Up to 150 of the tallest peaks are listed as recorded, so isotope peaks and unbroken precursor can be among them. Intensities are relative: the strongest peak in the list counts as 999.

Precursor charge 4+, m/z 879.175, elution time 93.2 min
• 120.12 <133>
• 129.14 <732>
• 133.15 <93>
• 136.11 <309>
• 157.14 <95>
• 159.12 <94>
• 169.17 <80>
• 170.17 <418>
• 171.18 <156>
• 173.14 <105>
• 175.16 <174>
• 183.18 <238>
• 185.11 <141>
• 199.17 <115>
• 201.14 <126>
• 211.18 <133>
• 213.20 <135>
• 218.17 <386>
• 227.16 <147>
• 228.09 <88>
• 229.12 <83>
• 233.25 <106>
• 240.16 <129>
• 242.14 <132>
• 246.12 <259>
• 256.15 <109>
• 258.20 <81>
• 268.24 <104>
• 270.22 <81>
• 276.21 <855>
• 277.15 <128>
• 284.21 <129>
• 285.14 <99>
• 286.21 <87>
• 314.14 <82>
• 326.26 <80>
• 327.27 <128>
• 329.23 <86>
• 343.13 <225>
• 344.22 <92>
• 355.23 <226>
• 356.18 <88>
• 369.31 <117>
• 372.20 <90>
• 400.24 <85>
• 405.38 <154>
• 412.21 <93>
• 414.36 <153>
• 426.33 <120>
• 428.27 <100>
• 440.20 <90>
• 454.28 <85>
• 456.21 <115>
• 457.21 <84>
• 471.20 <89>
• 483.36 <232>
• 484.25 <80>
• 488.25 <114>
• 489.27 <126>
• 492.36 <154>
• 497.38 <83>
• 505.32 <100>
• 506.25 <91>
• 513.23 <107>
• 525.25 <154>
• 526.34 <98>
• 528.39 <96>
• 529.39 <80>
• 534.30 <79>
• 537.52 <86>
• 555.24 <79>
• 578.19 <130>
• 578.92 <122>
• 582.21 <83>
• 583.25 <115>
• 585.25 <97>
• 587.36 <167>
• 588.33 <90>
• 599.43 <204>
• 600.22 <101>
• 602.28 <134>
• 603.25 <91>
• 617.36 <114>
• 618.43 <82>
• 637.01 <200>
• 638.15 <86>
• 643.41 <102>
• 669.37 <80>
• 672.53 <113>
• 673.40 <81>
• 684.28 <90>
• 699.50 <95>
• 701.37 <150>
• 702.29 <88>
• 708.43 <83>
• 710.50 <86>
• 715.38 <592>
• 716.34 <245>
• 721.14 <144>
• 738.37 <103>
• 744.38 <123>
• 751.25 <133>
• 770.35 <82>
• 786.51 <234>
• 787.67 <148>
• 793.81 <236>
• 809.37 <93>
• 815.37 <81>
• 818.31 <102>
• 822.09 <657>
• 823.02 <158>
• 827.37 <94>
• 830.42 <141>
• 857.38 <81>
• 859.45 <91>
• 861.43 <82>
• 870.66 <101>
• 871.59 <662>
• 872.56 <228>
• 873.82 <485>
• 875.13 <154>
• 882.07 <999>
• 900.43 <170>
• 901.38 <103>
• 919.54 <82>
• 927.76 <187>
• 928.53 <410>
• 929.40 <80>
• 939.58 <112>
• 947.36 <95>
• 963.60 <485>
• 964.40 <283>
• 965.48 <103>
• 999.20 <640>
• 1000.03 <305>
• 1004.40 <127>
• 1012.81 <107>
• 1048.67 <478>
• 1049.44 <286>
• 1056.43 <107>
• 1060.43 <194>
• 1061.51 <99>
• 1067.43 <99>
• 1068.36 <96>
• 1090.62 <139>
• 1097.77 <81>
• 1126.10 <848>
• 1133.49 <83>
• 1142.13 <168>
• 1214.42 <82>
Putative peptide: NMPIGSGLGSSAC[+57.0215]SVVAALVAMNEHC[+57.0215]GKPLNDTR
Estimated confidence: 0.99
Modifications: carbamidomethylation on C13 and carbamidomethylation on C26
Calculated monoisotopic mass: 3512.6633 Da
Backbone bonds with an ion: 17 of 33
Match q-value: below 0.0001
Measured neutral mass: 3512.671 Da
Ions assigned:
276.21,y2
871.59,y15^2
999.20,y18^2
715.38,y6
963.60,y17^2
1048.67,y19^2
218.17,a2
246.12,b2
716.34,y6 M+1
343.13,b3
1060.43,y9
175.16,y1
900.43,y8
830.42,b18^2
456.21,b4
513.23,b5
901.38,y8 M+1
505.32,y4
1061.51,y9 M+1
827.37,b9
770.35,b8
326.26,b3-NH3

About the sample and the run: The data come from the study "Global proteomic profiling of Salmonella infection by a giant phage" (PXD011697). Sample origin: Salmonella phage SPN3US. The proteins had been digested by trypsin. Instrument of acquisition: Orbitrap Fusion Lumos. Fragment tolerance: 0.5 m/z.